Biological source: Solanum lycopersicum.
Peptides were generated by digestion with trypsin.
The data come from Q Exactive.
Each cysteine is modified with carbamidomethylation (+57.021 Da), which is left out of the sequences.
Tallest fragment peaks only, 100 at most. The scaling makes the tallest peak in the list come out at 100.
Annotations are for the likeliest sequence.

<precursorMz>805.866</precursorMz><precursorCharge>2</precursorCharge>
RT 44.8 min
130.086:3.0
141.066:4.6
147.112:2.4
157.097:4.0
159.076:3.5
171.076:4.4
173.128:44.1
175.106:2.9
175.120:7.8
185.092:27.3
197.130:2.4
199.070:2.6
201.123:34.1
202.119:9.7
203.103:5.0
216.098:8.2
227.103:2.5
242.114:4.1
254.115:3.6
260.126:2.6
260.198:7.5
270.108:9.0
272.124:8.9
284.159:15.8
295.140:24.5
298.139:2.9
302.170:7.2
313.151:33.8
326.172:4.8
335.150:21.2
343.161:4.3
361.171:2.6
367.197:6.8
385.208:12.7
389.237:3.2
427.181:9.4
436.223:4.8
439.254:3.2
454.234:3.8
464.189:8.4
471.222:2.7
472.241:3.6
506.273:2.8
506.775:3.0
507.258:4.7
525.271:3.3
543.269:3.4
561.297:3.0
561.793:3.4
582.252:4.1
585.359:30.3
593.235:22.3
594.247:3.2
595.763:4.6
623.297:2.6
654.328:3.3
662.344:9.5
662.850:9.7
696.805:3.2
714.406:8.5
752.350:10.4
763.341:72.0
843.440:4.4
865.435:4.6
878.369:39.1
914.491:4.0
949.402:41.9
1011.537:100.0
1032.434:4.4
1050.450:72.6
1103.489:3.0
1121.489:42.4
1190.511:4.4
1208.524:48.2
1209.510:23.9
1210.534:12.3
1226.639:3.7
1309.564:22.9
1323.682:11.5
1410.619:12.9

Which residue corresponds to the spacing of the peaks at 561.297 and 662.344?
Observed difference: 101.047. Matching residue: threonine (T). Residue mass: 101.048.

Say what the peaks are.
y9 at 1050.450, y6 at 763.341, y11 at 1208.524, a2 at 173.128, y10 at 1121.489, y8 at 949.402, y7 at 878.369, b2 at 201.123, int. TT-H2O at 185.092, y12 at 1309.564, y4 at 593.235, y2 at 335.150, b3-H2O at 284.159, y13 at 1410.619, b4-H2O at 385.208, b7 at 662.344, y3 at 464.189, y1 at 175.120, b3 at 302.170, int. TT at 203.103, y11-H2O^2 at 595.763, y11-H2O at 1190.511, y9-H2O at 1032.434, int. TSA-H2O at 242.114, b5-H2O at 472.241, b6-H2O at 543.269, y13-H2O^2 at 696.805, y10-H2O at 1103.489, b6 at 561.297, int. TT-CO at 175.106, int. TSA at 260.126, int. TTSA at 361.171

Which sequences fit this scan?
  SLTTSATADGIEECR	near certain, 99%
Probable second peptide in the scan: ASEPSQPAEEPVEIK/2 at m/z 805.90, with y1 at 147.112, b2 at 159.076, y2 at 260.198, y3 at 389.237, y5 at 585.359, y6 at 714.406, y7 at 843.440, y9 at 1011.537, y12 at 1323.682